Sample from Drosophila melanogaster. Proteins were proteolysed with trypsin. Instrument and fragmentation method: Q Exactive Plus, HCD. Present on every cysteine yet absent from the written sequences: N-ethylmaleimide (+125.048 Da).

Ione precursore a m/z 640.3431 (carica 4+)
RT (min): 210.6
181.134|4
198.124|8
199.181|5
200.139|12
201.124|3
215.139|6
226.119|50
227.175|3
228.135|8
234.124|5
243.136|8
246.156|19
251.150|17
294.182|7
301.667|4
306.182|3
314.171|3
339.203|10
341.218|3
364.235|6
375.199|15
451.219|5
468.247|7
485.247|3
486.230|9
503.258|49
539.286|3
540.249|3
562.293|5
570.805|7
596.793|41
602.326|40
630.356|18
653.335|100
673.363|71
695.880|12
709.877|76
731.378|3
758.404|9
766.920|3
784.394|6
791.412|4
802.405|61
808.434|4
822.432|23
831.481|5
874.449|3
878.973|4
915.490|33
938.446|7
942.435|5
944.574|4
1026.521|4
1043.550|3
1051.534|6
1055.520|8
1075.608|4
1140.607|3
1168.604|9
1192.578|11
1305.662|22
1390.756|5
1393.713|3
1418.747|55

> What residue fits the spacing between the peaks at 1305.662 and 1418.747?
The match is leucine or isoleucine (L/I): gap 113.085, residue mass 113.084.

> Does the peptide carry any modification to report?
Modifications to report: none.

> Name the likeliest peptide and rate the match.
IHLSDRLCELLPQLEAVQEAR
Confidence: 99%
Alternative assignments: none

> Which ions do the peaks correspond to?
653.335 = b10(2+), 709.877 = b11(2+), 673.363 = y6, 802.405 = y7, 1418.747 = b11, 226.119 = internal-PQ, 503.258 = y4, 596.793 = b9(2+), 602.326 = y5, 915.490 = y8, 822.432 = b13(2+), 1305.662 = b10, 246.156 = y2, 251.150 = b2, 375.199 = y3, 200.139 = internal-VQ-CO, 1192.578 = b9, 339.203 = internal-LPQ, 758.404 = b12(2+), 486.230 = y4-NH3, 243.136 = internal-EL, 228.135 = internal-VQ, 198.124 = internal-PQ-CO, 468.247 = internal-PQLE, 570.805 = y10(2+), 364.235 = b3, 215.139 = internal-EL-CO, 784.394 = y7-H2O, 1390.756 = a11, 199.181 = internal-LL-CO, 562.293 = y10-NH3(2+), 301.667 = y5(2+), 878.973 = b14(2+), 1026.521 = y9-NH3, 539.286 = internal-PQLEA, 1043.550 = y9, 227.175 = internal-LL, 201.124 = internal-LS, 1140.607 = y10, 485.247 = y4-H2O, 314.171 = internal-LEA